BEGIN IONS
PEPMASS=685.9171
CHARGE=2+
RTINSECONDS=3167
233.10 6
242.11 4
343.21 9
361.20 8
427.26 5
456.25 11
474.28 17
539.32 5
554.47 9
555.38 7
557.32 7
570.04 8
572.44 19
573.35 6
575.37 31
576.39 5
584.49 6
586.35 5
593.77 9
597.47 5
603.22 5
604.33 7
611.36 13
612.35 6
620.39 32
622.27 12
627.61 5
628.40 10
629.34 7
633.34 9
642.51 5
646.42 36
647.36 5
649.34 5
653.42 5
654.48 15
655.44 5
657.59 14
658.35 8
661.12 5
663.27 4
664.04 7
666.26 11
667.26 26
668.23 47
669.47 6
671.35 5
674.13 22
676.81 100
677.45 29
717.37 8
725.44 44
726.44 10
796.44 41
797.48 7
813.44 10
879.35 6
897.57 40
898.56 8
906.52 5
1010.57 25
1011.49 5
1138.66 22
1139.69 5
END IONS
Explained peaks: precursor-H2O^2+ (676.81), b7 (725.44), b8 (796.44), b9 (897.57), y6 (646.42), b12^2+ (620.39), y5 (575.37), b10 (1010.57), b11 (1138.66), y4 (474.28), b6 (654.48), y4-H2O (456.25), y6-H2O (628.40), b7 isotope (726.44), y3-H2O (343.21), y11^2+ (593.77), y3 (361.20), y7 (717.37), b9 isotope (898.56), y5-H2O (557.32), b5 (555.38), b8 isotope (797.48), y2 (233.10), y6 isotope (647.36), b6 isotope (655.44), b4 (427.26), b10 isotope (1011.49), b11 isotope (1139.69), y5 isotope (576.39)
Leading candidate: ALLEKVAATLQTL (confident, 99%)
Precursor neutral mass: 1369.820 Da | Order taken from the database: A1-L2, L3-E4

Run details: Sample conditions: run type: standard; material: synthetic tryptic peptide pool. Recorded with CID fragmentation (instrument: Orbitrap Fusion ETD). Expect fragment mass errors of up to 0.5 m/z. These are synthetic peptides, not a digest.